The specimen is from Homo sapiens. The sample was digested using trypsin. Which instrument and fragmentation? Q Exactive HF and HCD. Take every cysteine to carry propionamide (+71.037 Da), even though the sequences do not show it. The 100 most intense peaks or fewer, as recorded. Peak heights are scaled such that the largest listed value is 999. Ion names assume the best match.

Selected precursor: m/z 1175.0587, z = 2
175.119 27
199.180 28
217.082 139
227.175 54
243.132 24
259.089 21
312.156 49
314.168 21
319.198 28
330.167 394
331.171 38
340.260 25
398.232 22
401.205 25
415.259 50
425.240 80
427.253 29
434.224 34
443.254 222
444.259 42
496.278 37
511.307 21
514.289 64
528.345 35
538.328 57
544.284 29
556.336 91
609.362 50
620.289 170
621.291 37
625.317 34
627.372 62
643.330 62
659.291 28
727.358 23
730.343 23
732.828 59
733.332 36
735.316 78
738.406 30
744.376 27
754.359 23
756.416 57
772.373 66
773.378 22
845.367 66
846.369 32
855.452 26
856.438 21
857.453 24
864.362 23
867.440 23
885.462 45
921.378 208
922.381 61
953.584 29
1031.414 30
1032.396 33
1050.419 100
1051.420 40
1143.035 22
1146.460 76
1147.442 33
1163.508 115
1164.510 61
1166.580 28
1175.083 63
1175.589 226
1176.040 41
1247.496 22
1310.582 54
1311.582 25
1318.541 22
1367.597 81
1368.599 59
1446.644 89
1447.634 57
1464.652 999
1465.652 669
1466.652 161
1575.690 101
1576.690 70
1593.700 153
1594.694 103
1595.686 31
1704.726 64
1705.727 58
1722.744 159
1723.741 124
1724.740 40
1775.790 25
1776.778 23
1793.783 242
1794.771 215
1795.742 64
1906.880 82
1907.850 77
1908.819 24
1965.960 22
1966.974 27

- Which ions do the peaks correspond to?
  {"319.198": "y3", "434.224": "y4", "620.289": "y6", "735.316": "y7", "864.362": "y8", "921.378": "y9", "1050.419": "y10", "1163.508": "y11", "1310.582": "y12", "1367.597": "y13", "1464.652": "y14", "732.828": "y14 2+", "1593.700": "y15", "1722.744": "y16", "1793.783": "y17", "1906.880": "y18", "217.082": "b2", "330.167": "b3", "443.254": "b4", "556.336": "b5", "627.372": "b6", "756.416": "b7", "885.462": "b8", "1446.644": "y14-H2O", "1575.690": "y15-H2O", "1704.726": "y16-H2O", "1775.790": "y17-H2O", "312.156": "b3-H2O", "425.240": "b4-H2O", "538.328": "b5-H2O", "609.362": "b6-H2O", "738.406": "b7-H2O", "867.440": "b8-H2O", "415.259": "a4", "199.180": "internal LL-CO", "227.175": "internal LL", "243.132": "internal EL", "340.260": "internal LLL", "427.253": "internal LLAE", "331.171": "b3 M+1", "444.259": "b4 M+1", "621.291": "y6 M+1", "733.332": "y14 2+ M+1", "922.381": "y9 M+1", "1051.420": "y10 M+1", "1164.510": "y11 M+1", "1311.582": "y12 M+1", "1368.599": "y13 M+1", "1465.652": "y14 M+1", "1466.652": "y14 M+2", "1576.690": "y15-H2O M+1", "1594.694": "y15 M+1", "1595.686": "y15 M+2", "1705.727": "y16-H2O M+1", "1723.741": "y16 M+1", "1724.740": "y16 M+2"}

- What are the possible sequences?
  SELLLAEEPGFLEGEDGEDTAK, almost certain, 99%

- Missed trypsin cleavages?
  No missed cleavages.

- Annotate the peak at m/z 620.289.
  The peak at m/z 620.289 is y6: the last 6 residues (GEDTAK), charge 1+.